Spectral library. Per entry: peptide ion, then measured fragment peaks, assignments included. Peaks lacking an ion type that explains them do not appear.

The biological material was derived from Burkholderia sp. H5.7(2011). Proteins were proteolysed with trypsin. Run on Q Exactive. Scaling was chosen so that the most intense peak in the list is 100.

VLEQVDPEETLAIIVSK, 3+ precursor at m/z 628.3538
1199.680/6 <y11>
1181.668/7 <y11-H2O>
1140.535/7 <b10>
1039.495/11 <b9>
973.596/19 <y9>
910.453/16 <b8>
844.552/29 <y8>
781.404/6 <b7>
743.504/30 <y7>
684.357/48 <b6>
666.342/6 <b6-H2O>
630.420/100 <y6>
600.350/9 <y11²⁺>
591.341/13 <y11-H2O²⁺>
569.333/24 <b5>
559.381/45 <y5>
541.336/6 <a5>
472.203/9 <internal EQVD>
471.173/6 <internal DPEE>
470.262/26 <b4>
446.297/37 <y4>
399.260/9 <internal TLAI>
397.280/8 <internal AIIV>
371.191/9 <internal LEQ>
356.146/24 <internal PEE>
343.163/8 <internal QVD>
342.204/9 <b3>
342.128/8 <internal DPE>
333.213/36 <y3>
298.213/28 <internal LAI>
286.176/8 <internal TLA>
258.108/18 <internal EQ>
243.134/6 <internal LE>
240.098/24 <internal EQ-H2O>
234.145/43 <y2>
227.175/6 <internal II>
227.103/26 <internal PE>
216.136/8 <y2-H2O>
215.139/10 <y4-NH3²⁺>
215.103/7 <internal VD>
213.160/37 <b2>
213.087/11 <internal DP>
199.108/12 <internal PE-CO>
187.108/6 <internal VS>
185.165/55 <a2>
185.129/15 <internal LA>
185.093/6 <internal DP-CO>
157.134/12 <internal LA-CO>
147.113/12 <y1>
Certainty: 99%

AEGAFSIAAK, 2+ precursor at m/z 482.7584
764.428/59 <y8>
489.303/26 <y5>
402.271/6 <y4>
289.188/24 <y3>
258.110/17 <b3>
218.150/7 <y2>
201.087/52 <b2>
173.092/100 <a2>
147.113/11 <y1>
130.087/7 <y1-NH3>
129.102/31 <y1-H2O>
120.081/37 <immonium F>
102.055/32 <immonium E>
86.097/87 <immonium L/I>
84.081/20 <immonium K-NH3>
84.045/18 <immonium E-H2O>
Certainty: 99%

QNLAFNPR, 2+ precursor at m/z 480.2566
717.402/9 <y6>
604.318/35 <y5>
533.281/43 <y4>
410.202/3 <b4-NH3>
386.212/19 <y3>
369.188/3 <y3-NH3>
356.193/3 <b3>
339.165/17 <b3-NH3>
338.181/3 <b3-H2O>
272.171/22 <y2>
255.145/16 <y2-NH3>
243.109/10 <b2>
226.082/10 <b2-NH3>
225.098/24 <b2-H2O>
185.128/4 <internal LA>
175.119/16 <y1>
157.134/3 <internal LA-CO>
120.081/8 <immonium F>
112.087/2 <immonium R-NH3>
101.071/14 <a1>
87.055/2 <immonium N>
86.097/100 <immonium L/I>
84.045/19 <immonium Q-NH3>
70.066/16 <immonium P>
Certainty: 99%

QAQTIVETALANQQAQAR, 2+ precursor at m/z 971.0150
1399.720/86 <y13>
1382.692/12 <y13-NH3>
1300.662/84 <y12>
1283.655/13 <y12-NH3>
1171.601/56 <y11>
1070.562/55 <y10>
1000.538/78 <y9 iso1>
999.537/68 <y9>
962.505/73 <precursor-NH3²⁺>
886.450/100 <y8>
815.411/72 <y7>
701.362/12 <y6>
542.283/32 <b5>
525.270/40 <b5-NH3>
524.280/58 <b5-H2O>
514.297/19 <a5>
445.250/18 <y4>
429.210/45 <b4>
412.186/49 <b4-NH3>
411.196/44 <b4-H2O>
374.216/12 <y3>
328.162/59 <b3>
311.134/20 <b3-NH3>
310.150/12 <b3-H2O>
246.156/11 <y2>
200.103/17 <b2>
182.093/10 <b2-H2O>
175.119/43 <y1>
Certainty: 99%